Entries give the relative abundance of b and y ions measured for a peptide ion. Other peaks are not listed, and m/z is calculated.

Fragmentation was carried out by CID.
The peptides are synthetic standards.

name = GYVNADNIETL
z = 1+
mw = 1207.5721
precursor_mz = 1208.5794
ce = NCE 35
434.20=1 b4
505.24=6 b5
589.32=4 y5
620.27=9 b6
704.35=5 y6
734.31=7 b7
775.38=5 y7
847.39=100 b8
889.43=18 y8
976.44=68 b9
988.49=12 y9
1077.48=86 b10

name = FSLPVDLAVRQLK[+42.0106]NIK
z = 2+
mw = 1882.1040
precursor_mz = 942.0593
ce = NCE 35
374.24=8 y3
445.24=2 b4
520.83=4 y8^2
544.35=18 y4
556.35=2 y9^2
612.89=38 y10^2
613.85=4 b11^2
657.43=6 y5
659.34=11 b6
670.39=8 b12^2
719.94=2 y12^2
755.44=7 b13^2
768.47=100 y13^2
772.42=4 b7
785.49=11 y6
812.46=19 b14^2
825.01=40 y14^2
869.01=21 b15^2
1040.66=19 y8
1098.63=11 b10
1111.69=22 y9
1224.78=70 y10
1226.69=12 b11
1339.81=55 y11
1438.87=6 y12
1509.88=41 b13
1535.93=18 y13
1623.92=15 b14
1737.01=8 b15

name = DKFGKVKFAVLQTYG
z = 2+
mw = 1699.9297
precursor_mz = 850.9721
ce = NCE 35
340.15=2 y3
391.20=5 b3
448.22=5 b4
468.21=5 y4
511.30=2 b9^2
560.83=7 b10^2
563.32=7 y10^2
576.31=15 b5
581.29=5 y5
617.37=7 b11^2
627.37=5 y11^2
675.38=15 b6
680.36=7 y6
681.40=22 b12^2
729.41=10 y13^2
731.92=41 b13^2
751.40=7 y7
793.46=32 y14^2
803.48=20 b7
813.46=100 b14^2
950.55=5 b8
1021.58=15 b9
1026.56=10 y9
1120.65=37 b10
1125.63=10 y10
1233.74=22 b11
1310.75=7 y12
1361.79=10 b12
1457.82=5 y13